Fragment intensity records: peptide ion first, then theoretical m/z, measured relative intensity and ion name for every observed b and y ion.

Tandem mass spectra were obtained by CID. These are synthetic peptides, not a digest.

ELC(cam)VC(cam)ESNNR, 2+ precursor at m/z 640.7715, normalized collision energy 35
243.134=20 b2
289.162=90 y2
403.165=250 b3
490.237=440 y4
502.233=100 b4
519.708=500 y8²⁺
576.250=20 y9²⁺
619.279=330 y5
662.264=40 b5
779.310=1000 y6
791.306=50 b6
878.338=360 b7
992.381=20 b8
1038.409=120 y8
1106.424=10 b9

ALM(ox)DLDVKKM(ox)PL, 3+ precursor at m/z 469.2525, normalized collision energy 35
185.128=98 b2
229.155=22 y2
332.164=33 b3
366.228=750 y6²⁺
423.741=22 y7²⁺
447.191=33 b4
480.283=120 y8²⁺
504.285=22 y4
537.797=370 y9²⁺
560.275=22 b5
611.315=1000 y10²⁺
667.857=87 y11²⁺
675.302=120 b6

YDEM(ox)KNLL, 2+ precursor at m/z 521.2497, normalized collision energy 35
245.186=90 y2
279.098=120 b2
342.139=10 b5²⁺
382.205=50 y6²⁺
399.160=90 b6²⁺
408.140=40 b3
439.718=50 y7²⁺
455.702=1000 b7²⁺
487.324=50 y4
555.176=60 b4
634.359=70 y5
683.271=60 b5
763.402=170 y6
797.313=190 b6
878.429=40 y7
910.398=250 b7

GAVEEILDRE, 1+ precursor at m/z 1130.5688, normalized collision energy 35
419.188=31 y3
486.219=47 b5
532.273=47 y4
599.304=125 b6
645.357=609 y5
712.388=78 b7
774.399=672 y6
827.415=78 b8
903.442=47 y7
983.516=1000 b9
1002.510=188 y8
1073.547=47 y9

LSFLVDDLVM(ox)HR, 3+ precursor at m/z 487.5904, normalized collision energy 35
201.123=120 b2
336.187=30 y5²⁺
348.192=20 b3
393.700=40 y6²⁺
451.213=60 y7²⁺
459.213=20 y3
461.276=30 b4
500.748=180 y8²⁺
557.290=310 y9²⁺
558.282=40 y4
630.824=1000 y10²⁺
674.340=330 y11²⁺
675.371=300 b6

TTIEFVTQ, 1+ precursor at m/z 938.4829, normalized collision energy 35
347.193=23 y3
445.229=23 b4
494.261=140 y4
592.298=244 b5
623.304=116 y5
691.366=1000 b6
736.388=70 y6
792.414=488 b7

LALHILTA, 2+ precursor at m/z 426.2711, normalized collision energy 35
185.128=80 b2
191.103=410 y2
304.187=30 y3
331.223=40 b6²⁺
334.211=20 y6²⁺
369.729=30 y7²⁺
381.747=740 b7²⁺
417.271=1000 y4
435.271=40 b4
548.355=80 b5
554.330=20 y5
661.440=630 b6
667.414=180 y6
738.451=30 y7
762.487=260 b7

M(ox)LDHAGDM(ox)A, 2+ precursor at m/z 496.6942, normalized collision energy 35
237.090=40 y2
261.127=20 b2
352.117=20 y3
378.653=20 b7²⁺
409.139=10 y4
452.170=1000 b8²⁺
480.176=20 y5
513.213=20 b4
584.250=30 b5
617.235=10 y6
641.271=30 b6
732.262=70 y7
756.298=110 b7
903.333=10 b8

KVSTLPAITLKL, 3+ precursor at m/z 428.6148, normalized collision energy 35
132.102=40 y1
237.668=40 y4²⁺
260.197=20 y2
265.171=20 b5²⁺
294.210=160 y5²⁺
313.697=150 b6²⁺
315.203=20 b3
349.216=150 b7²⁺
373.281=110 y3
378.255=1000 y7²⁺
405.758=220 b8²⁺
416.250=60 b4
456.282=110 b9²⁺
474.329=390 y4
512.824=40 b10²⁺
529.334=550 b5
576.871=630 b11²⁺
578.371=90 y11²⁺
587.413=140 y5
658.450=50 y6
697.424=210 b7
755.503=70 y7
810.508=30 b8
1024.640=60 b10

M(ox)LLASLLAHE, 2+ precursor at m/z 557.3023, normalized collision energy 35
261.127=350 b2
285.119=90 y2
291.666=20 y5²⁺
356.156=150 y3
374.211=590 b3
427.243=110 y8²⁺
445.248=210 b4
469.241=320 y4
483.776=300 b9²⁺
532.280=90 b5
582.325=130 y5
645.364=100 b6
669.357=520 y6
740.394=1000 y7
758.448=100 b7
829.485=50 b8
853.478=680 y8
966.562=60 y9

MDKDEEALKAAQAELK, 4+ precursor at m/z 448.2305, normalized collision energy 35
247.075=10 b2
260.197=80 y2
348.213=20 y10³⁺
365.708=10 y7²⁺
374.645=30 b6²⁺
375.170=20 b3
389.239=10 y3
391.228=10 y11³⁺
401.529=10 b11³⁺
410.163=20 b7²⁺
429.756=50 y8²⁺
434.242=20 y12³⁺
460.277=50 y4
467.894=20 b13³⁺
486.298=70 y9²⁺
490.197=10 b4
510.908=30 b14³⁺
515.282=120 y14³⁺
521.816=160 y10²⁺
530.753=90 b9²⁺
548.603=60 b15³⁺
553.625=1000 y15³⁺
566.271=10 b10²⁺
586.338=40 y11²⁺
588.335=20 y5
601.790=20 b11²⁺
619.239=10 b5
650.859=10 y12²⁺
665.819=60 b12²⁺
701.338=30 b13²⁺
708.372=40 y13²⁺
730.409=20 y7
748.282=10 b6
765.859=20 b14²⁺

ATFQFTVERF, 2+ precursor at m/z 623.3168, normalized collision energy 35
320.160=11 b3
322.187=141 y2
448.219=98 b4
451.230=272 y3
463.740=22 y7²⁺
537.274=478 y8²⁺
540.777=1000 b9²⁺
550.298=272 y4
587.798=87 y9²⁺
595.287=283 b5
651.346=435 y5
696.335=65 b6
795.404=65 b7
798.414=457 y6
924.446=54 b8
926.473=163 y7
1073.542=54 y8
1080.547=65 b9